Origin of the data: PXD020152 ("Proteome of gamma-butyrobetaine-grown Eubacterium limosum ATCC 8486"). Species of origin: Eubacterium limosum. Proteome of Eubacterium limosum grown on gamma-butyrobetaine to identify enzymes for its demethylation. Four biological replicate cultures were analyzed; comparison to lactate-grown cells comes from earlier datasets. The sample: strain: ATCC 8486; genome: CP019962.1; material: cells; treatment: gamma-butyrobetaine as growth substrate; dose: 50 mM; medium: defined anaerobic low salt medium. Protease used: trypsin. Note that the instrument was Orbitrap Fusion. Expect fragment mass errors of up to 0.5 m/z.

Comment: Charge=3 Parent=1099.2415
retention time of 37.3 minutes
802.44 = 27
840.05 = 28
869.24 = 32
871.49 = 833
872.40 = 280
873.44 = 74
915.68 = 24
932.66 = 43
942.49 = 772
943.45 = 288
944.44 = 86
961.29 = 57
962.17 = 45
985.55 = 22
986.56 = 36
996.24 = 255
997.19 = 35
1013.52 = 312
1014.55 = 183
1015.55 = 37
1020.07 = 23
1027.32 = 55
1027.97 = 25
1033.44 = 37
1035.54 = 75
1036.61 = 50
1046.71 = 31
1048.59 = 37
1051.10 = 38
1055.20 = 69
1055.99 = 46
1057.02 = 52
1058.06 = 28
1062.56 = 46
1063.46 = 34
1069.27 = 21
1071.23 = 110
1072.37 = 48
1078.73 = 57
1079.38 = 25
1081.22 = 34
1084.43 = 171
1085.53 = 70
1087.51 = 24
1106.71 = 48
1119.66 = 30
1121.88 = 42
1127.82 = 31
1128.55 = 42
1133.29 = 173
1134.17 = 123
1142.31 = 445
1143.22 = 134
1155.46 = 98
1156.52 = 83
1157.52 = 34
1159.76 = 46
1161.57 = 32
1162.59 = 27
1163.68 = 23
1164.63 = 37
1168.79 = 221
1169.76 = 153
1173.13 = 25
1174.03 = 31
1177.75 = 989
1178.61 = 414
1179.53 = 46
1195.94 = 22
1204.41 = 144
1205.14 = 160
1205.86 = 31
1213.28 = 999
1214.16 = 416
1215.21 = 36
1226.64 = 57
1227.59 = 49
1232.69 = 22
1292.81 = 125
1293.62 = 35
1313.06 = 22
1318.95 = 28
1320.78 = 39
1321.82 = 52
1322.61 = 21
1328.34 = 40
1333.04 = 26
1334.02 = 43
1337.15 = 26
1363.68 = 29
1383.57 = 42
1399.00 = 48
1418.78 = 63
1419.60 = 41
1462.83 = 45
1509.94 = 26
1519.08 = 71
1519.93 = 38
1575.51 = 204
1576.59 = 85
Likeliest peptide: QAVLPDADKFETVENIEAVAAAAAPNEASIIK (0.99)
PTMs: none; Molecular formula: C145H235N37O50; Matched intensity: 56%; Bonds covered: 6 of 31; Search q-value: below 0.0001; Protein: Ion-translocating oxidoreductase complex subunit G (rnfG, A0ABT5UPW6); Residues: 56-87; Species: Eubacterium limosum; Observed mass: 3294.703 Da; Order not fixed by the main ion series: Q1-V19, P25-K32
Explained peaks:
871.49  y8
872.40  y8 isotope
942.49  y9
943.45  y9 isotope
1013.52  y10
1014.55  y10 isotope
1071.23  b20(2+)
1084.43  y11
1142.31  b22(2+)
1155.46  y12
1156.52  y12 isotope
1168.79  b23-18(2+)
1177.75  b23(2+)
1204.41  b24-18(2+) or b24-17(2+)
1213.28  b24(2+)
1226.64  y13
1227.59  y13 isotope
1575.51  b31(2+) or y31-18(2+)